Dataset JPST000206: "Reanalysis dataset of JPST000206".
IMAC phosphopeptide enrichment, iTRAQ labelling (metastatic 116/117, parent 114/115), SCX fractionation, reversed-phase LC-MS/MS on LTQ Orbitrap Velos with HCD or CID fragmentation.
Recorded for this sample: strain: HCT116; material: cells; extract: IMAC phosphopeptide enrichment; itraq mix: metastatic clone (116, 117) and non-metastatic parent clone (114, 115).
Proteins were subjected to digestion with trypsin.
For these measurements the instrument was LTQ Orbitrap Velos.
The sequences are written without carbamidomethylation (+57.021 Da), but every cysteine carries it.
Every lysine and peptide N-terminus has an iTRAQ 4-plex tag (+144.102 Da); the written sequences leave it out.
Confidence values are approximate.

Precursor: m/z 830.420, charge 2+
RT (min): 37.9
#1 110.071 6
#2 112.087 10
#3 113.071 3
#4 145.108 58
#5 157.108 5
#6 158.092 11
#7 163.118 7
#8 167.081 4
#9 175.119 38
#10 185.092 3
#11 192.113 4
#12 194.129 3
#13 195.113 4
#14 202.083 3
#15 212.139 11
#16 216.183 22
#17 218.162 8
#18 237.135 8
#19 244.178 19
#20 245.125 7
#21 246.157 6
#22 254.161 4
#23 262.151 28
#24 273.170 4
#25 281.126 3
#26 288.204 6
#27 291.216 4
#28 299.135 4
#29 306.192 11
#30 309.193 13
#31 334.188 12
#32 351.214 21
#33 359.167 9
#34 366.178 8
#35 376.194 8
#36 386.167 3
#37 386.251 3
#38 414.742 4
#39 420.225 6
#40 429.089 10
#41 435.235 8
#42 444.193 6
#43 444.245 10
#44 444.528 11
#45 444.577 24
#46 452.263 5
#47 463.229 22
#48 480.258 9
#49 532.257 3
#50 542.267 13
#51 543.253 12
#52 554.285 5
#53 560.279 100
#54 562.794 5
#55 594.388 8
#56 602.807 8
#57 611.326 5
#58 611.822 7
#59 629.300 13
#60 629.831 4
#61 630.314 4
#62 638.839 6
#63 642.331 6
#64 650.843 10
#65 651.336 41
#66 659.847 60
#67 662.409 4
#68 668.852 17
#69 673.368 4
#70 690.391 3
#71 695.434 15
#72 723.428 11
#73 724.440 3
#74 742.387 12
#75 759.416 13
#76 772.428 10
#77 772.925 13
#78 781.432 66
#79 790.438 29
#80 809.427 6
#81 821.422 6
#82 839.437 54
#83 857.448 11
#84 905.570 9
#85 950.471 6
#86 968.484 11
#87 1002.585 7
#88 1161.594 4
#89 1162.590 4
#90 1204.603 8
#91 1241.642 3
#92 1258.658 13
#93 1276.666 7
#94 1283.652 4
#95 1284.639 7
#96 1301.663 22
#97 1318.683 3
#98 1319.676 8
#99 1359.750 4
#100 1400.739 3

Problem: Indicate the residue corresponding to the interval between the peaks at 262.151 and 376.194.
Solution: It works out to 114.043, which fits asparagine (N) (residue mass 114.043).

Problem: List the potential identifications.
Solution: VPPREPLS[Phospho]PSNSR (confidence 99%)

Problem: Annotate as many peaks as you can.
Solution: 112.09 [Imm-R-NH3] | 145.11 [cleaved tag] | 157.11 [y1-H2O] | 158.09 [y1-NH3] | 167.08 [internal-PS-H2O] | 175.12 [y1] | 185.09 [internal-PS] | 195.11 [internal-PP] | 202.08 [internal-SN] | 216.18 [a1] | 244.18 [b1] | 245.13 [y2-NH3] | 254.16 [internal-PR] | 262.15 [y2] | 281.13 [internal-PSN-H2O] | 299.14 [internal-PSN] | 351.21 [internal-PPR] | 359.17 [y3-NH3] | 376.19 [y3] | 386.17 [internal-PSNS] | 420.23 [y8-H3PO4++] | 463.23 [y4] | 480.26 [internal-PPRE] | 542.27 [y5-H2O] | 543.25 [y5-NH3] | 560.28 [y5] | 562.79 [y10-H3PO4++] | 594.39 [b4] | 611.33 [y11-H3PO4++] | 611.82 [y11-H3PO4++ M+1] | 629.30 [y6-H3PO4] | 659.85 [y12-H3PO4++] | 690.39 [internal-PPREPL] | 695.43 [a5] | 723.43 [b5] | 724.44 [b5 M+1] | 742.39 [y7-H3PO4] | 781.43 [precursor-H3PO4++] | 821.42 [precursor-H2O++] | 839.44 [y8-H3PO4] | 968.48 [y9-H3PO4] | 1002.59 [b8-H3PO4] | 1284.64 [b10] | 1318.68 [y12-H3PO4]